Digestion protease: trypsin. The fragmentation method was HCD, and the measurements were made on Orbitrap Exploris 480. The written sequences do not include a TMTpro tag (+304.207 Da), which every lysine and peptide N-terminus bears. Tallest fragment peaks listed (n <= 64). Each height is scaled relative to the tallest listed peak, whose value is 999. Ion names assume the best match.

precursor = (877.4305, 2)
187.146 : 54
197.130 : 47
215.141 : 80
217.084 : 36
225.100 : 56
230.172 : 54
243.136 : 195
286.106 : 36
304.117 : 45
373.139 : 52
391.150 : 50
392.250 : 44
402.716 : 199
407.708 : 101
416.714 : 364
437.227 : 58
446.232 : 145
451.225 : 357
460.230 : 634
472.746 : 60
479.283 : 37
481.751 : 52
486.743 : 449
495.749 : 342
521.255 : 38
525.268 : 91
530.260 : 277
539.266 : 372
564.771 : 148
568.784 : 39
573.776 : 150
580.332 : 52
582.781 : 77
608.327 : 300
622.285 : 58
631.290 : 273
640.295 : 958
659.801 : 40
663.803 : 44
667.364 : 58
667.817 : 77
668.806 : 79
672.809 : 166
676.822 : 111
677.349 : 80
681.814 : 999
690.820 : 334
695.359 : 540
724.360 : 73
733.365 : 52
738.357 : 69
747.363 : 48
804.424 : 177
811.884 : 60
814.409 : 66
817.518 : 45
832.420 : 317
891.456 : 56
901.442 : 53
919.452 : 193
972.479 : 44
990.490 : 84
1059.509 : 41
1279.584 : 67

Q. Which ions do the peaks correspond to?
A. 1059.509 -> y10, 530.260 -> y10++, 573.776 -> y11++ +S, 681.814 -> y13++ +SE, 392.250 -> b1 +S, 479.283 -> b2 +S, 608.327 -> b3 +E, 695.359 -> b4 +S, 832.420 -> b5 +H, 919.452 -> b6 +S, 990.490 -> b7 +A, 495.749 -> b7++, 539.266 -> b8++ +S, 582.781 -> b9++ +S, 1279.584 -> b10 +D, 640.295 -> b10++, 690.820 -> b11++ +T, 747.363 -> b12++ +I, 811.884 -> b13++ +E, 243.136 -> y2-H2O, 521.255 -> y10-H2O++, 564.771 -> y11-H2O++, 672.809 -> y13-H2O++, 677.349 -> b4-H2O, 814.409 -> b5-H2O, 901.442 -> b6-H2O, 972.479 -> b7-H2O, 486.743 -> b7-H2O++, 631.290 -> b10-H2O++, 738.357 -> b12-H2O++, 580.332 -> a3, 667.364 -> a4, 804.424 -> a5, 891.456 -> a6, 187.146 -> TI-CO internal, 197.130 -> TI-H2O internal, 215.141 -> TI internal, 217.084 -> SE internal, 225.100 -> SH internal, 286.106 -> SES-H2O internal, 304.117 -> SES internal, 391.150 -> SSDT internal

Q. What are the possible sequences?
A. SSESHSASSDTIEL
Estimated probability: 99%
Other possibilities: none